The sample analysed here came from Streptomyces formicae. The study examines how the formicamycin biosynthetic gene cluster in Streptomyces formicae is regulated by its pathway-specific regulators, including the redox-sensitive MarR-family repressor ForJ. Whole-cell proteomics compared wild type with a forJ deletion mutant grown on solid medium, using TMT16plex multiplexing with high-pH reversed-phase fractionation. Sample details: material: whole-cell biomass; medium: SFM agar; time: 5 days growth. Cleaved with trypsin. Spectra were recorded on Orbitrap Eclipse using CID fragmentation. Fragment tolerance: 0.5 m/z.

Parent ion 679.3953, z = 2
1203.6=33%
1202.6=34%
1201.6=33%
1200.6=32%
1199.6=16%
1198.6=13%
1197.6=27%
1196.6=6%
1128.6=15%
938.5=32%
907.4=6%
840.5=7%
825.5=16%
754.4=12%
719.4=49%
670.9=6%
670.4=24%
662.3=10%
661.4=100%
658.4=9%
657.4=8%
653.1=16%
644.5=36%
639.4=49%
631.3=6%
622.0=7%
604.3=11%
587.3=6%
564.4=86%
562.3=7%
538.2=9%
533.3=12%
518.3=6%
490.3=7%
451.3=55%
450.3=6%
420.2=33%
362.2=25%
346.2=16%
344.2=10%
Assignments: y(1) +K(tmtpro) (451.3); y(2) +S (538.2); y(3) +T (639.4); y(4) +D (754.4); y(5) +A (825.5); y(6) +I (938.5); b(1) +(tmtpro)-D (420.2); b(2) +I (533.3); b(3) +A (604.3); b(4) +D (719.4); b(6) +TS (907.4); b(3)-NH3 (587.3); precursor-H2O^2 (670.4)
Match: (tmtpro)-DIADTSK(tmtpro)
Certainty: 99%
Calculated mass: 1356.7746 Da
Precursor mass error: +1.1 ppm
Bonds covered: 6 of 6
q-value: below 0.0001
Organism: Streptomyces formicae
Measured neutral mass: 1356.776 Da